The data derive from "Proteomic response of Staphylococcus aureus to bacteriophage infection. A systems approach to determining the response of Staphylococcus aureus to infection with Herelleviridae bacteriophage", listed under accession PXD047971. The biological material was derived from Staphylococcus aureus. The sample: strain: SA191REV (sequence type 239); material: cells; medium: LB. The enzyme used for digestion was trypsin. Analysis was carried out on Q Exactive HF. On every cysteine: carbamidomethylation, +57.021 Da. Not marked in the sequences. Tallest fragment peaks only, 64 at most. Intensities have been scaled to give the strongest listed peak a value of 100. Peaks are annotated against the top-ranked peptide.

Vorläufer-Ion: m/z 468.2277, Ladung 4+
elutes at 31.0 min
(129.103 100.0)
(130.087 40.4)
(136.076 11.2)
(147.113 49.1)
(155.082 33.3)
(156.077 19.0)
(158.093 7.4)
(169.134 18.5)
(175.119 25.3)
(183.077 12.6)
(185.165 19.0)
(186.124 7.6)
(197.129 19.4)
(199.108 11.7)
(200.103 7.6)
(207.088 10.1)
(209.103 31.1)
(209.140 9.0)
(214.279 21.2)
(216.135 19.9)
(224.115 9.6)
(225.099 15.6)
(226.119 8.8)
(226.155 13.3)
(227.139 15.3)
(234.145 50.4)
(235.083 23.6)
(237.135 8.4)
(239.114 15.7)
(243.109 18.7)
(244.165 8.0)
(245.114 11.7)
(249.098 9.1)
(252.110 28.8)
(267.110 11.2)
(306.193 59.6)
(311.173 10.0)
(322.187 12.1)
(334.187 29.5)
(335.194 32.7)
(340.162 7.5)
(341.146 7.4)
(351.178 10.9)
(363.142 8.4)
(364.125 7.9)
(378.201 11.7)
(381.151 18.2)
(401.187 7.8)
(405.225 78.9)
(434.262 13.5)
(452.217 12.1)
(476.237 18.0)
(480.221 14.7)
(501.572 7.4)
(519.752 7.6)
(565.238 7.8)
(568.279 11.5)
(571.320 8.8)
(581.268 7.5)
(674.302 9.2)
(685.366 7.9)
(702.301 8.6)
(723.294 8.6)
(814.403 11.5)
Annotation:
| m/z | ion |
|---|---|
| 147.11 | y1 +K |
| 234.15 | y2 +S |
| 335.19 | y3 +T |
| 434.26 | y4 +V |
| 571.32 | y5 +H |
| 685.37 | y6 +N |
| 814.40 | y7 +E |
| 476.24 | y8^2+ +H |
| 519.75 | y9^2+ +S |
| 568.28 | y10^2+ +P |
| 501.57 | y13^3+ +HET |
| 155.08 | b2 +GP |
| 129.10 | y1-H2O |
| 130.09 | y1-NH3 |
| 216.14 | y2-H2O |
| 226.16 | a3 |
| 311.17 | int(PVN) |
| 351.18 | int(VNH) |
| 363.14 | int(NHE-H2O) |
| 381.15 | int(NHE) |
| 480.22 | int(VNHE) |
| 565.24 | int(PSHEN) |
| 702.30 | int(PSHENH) |
Sequence: GPVNHETPSHENHVTSK (99%)
Elemental formula: C78H120N26O28
Calculated monoisotopic mass: 1868.8765 Da
Mass error: +2.8 ppm
Matched intensity: 43%
Bonds covered: 12 of 16
Order not shown by the fragments: G1-P2, V3-N4, H5-T7